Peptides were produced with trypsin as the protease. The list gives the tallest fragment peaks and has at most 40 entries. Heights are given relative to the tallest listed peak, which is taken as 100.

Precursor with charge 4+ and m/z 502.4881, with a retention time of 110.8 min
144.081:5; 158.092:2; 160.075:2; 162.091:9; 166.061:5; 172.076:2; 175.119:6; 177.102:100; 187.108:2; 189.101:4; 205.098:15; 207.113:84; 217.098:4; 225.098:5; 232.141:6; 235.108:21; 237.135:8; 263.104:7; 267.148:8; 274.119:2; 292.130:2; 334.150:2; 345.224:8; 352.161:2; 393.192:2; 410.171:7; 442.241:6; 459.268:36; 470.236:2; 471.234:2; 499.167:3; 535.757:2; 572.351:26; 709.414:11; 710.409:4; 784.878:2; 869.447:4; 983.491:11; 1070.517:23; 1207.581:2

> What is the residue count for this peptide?
It contains 17 residues.

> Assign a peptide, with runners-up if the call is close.
  GFSFFDVHSNC[Carbamidomethyl]HINLGR (confident, 99%)

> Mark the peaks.
158.092 (y1-NH3+), 175.119 (y1+), 177.102 (a2+), 205.098 (b2+), 207.113 (int. FS-CO), 217.098 (int. FS-H2O), 225.098 (int. HS), 232.141 (y2+), 235.108 (int. FS), 237.135 (int. VH), 263.104 (int. FD), 274.119 (b3-H2O+), 292.130 (b3+), 345.224 (y3+), 352.161 (int. DVH), 410.171 (int. FFD), 442.241 (y4-NH3+), 459.268 (y4+), 535.757 (y9++), 572.351 (y5+), 709.414 (y6+), 784.878 (y13++), 869.447 (y7+), 983.491 (y8+), 1070.517 (y9+), 1207.581 (y10+)

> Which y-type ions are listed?
y1, y2, y3, y4, y5, y6, y7, y8, y9, y10 and y13.

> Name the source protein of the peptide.
2-oxoglutarate ferredoxin oxidoreductase subunit beta (korB, A0A024BZG2, Helicobacter pylori), residues 192 to 208 (not unique: other genes encoding it, 11).

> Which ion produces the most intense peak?
For m/z 177.102, the assignment is a2+: the first 2 residues (GF), charge 1+, minus CO.